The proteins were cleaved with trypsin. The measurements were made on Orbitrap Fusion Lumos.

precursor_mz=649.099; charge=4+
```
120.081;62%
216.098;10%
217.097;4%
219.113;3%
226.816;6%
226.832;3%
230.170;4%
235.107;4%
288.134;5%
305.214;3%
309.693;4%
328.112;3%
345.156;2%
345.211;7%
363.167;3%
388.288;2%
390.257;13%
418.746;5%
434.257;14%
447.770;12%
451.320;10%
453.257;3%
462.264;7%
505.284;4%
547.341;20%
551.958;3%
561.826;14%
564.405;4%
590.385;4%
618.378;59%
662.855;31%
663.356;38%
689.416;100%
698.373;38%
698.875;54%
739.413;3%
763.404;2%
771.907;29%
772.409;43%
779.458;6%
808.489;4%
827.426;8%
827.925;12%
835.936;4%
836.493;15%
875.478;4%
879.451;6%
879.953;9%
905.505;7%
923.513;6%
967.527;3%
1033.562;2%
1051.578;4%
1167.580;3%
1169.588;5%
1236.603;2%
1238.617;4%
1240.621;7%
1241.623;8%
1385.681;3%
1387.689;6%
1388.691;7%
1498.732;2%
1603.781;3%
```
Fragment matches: 451.320 [y1], 390.257 [y4++], 447.770 [y5++], 505.284 [y6++], 561.826 [y7++], 662.855 [y9++], 698.373 [y10++], 771.907 [y11++], 835.936 [y12++], 879.451 [y13++], 434.257 [b1], 547.341 [b2], 618.378 [b3], 689.416 [b4], 923.513 [b6], 1051.578 [b7], 827.426 [y12-NH3++], 905.505 [b6-H2O], 1033.562 [b7-H2O], 590.385 [a3], 216.098 [internal-SQ], 217.097 [internal-FS-H2O], 219.113 [internal-AF], 235.107 [internal-FS], 345.156 [internal-FSQ-H2O], 363.167 [internal-FSQ], 120.081 [imm(F)], 305.214 [intact tag], 663.356 [y9++ isotope], 698.875 [y10++ isotope], 772.409 [y11++ isotope], 827.925 [y12-NH3++ isotope], 879.953 [y13++ isotope]
Leading candidate: [TMTpro]-ELAAFSQFASDLDDATRK[TMTpro]
Certainty: almost certain
PTMs: a TMTpro tag on the N-terminus and a TMTpro tag on K18
Molecular formula: C102[13C]14H183N25[15N]4O37
Calculated mass: 2592.3681 Da
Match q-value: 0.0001
Neutral mass: 2592.367 Da
Order taken from the database: S10-D11, A15-R17